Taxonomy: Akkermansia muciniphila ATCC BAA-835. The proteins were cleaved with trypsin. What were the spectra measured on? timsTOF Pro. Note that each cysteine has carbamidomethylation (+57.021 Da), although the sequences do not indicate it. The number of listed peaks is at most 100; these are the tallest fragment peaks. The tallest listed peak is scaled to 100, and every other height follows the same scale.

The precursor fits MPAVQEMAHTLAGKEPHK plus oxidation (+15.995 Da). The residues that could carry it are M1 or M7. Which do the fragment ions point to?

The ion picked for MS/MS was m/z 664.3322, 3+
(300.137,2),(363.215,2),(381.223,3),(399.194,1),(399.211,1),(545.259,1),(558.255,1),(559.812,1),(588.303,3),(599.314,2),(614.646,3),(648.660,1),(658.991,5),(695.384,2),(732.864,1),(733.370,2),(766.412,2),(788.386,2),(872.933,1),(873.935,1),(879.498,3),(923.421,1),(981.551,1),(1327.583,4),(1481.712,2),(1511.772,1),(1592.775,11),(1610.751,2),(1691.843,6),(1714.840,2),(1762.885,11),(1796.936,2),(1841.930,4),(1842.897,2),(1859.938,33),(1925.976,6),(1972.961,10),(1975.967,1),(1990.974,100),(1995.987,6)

The modification resides on M7; written in full, MPAVQEM[+15.9949]AHTLAGKEPHK. M7 fits y_15 at 1691.843, y_16 at 1762.885 and y_17 at 1859.938; the alternative, M1, fails to.

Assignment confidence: confident, 99%
Fragment annotation: y_3 (381.223) | y_6 (695.384) | y_7 (766.412) | y_8 (879.498) | y_13++ (732.864) | y_14 (1592.775) | y_15 (1691.843) | y_16 (1762.885) | y_16+++ (588.303) | y_17 (1859.938) | b_3 (300.137) | b_4 (399.211) | b_14 (1481.712) | b_15 (1610.751) | y_3-H2O (363.215) | y_14-NH3++ (788.386) | y_16-H2O++ (872.933) | y_17-H2O (1841.930) | y_17-NH3 (1842.897) | parent (1990.974) | y_13++ M+1 (733.370)